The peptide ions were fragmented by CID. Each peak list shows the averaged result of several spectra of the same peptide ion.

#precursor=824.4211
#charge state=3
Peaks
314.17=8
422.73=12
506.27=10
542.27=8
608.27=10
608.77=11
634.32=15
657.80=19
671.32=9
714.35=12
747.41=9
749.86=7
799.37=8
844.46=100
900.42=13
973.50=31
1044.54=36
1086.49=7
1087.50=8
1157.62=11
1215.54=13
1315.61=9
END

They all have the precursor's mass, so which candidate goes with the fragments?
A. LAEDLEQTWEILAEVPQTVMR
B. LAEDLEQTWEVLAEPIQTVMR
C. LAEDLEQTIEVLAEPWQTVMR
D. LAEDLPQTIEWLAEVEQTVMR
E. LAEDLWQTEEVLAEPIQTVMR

Answer: B

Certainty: secure
Fragment matches:
- y4+, 506.27
- y5+, 634.32
- y6+, 747.41
- y7+, 844.46
- y7++, 422.73
- y8+, 973.50
- y9+, 1044.54
- y10+, 1157.62
- b3+, 314.17
- b5+, 542.27
- b6+, 671.32
- b7+, 799.37
- b8+, 900.42
- b9+, 1086.49
- b10+, 1215.54
- b9+ isotope, 1087.50